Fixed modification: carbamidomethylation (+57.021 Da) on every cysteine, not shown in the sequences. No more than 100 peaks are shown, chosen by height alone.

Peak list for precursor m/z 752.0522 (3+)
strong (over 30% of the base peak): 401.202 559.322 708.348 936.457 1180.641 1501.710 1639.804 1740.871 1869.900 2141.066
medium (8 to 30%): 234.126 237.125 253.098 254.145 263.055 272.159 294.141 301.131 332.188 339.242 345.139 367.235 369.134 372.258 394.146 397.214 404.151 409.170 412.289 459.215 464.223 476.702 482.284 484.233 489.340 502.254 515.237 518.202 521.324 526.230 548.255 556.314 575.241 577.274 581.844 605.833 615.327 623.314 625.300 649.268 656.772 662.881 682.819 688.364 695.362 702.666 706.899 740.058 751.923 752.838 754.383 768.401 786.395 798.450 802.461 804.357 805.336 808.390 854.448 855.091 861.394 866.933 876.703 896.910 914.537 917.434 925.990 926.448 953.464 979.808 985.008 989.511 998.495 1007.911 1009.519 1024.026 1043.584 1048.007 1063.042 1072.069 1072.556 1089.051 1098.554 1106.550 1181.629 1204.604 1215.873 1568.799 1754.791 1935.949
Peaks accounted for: 1740.871 y15+, 1869.900 y16+, 1639.804 y14+, 1180.641 y10+, 559.322 y5+, 2141.066 y19+, 688.364 y6+, 1043.584 y9+, 1568.799 y13+, 926.448 y16-H2O++, 272.159 b3+, 914.537 y8+, 367.235 b4-H2O+, 615.327 b6+
Interpretation: LGTLETACEVHEILEVLDGR [confident, 99%]
PTMs: only the fixed ones; Elemental formula: C96H160N26O34S; Share of listed intensity explained: 25%; Cleavages seen: 11 of 19; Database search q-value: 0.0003; Protein: Coiled-coil and C2 domain-containing protein 1A (Cc2d1a, Q8K1A6); Observed mass: 2253.135 Da; Residues the ladder does not order: G2-T3, C8-V10, V16-R20

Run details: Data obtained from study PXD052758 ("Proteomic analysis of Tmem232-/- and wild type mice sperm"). The sample analysed here came from Mus musculus. Sample details: material: sperm from caudal epididymis; time: 8 weeks old; multiplexed genotypes: Tmem232 knockout and wild type. The digesting enzyme was trypsin. Data acquired on timsTOF Pro. Processing: isotope clusters collapsed and converted to charge 1; other peaks left as measured.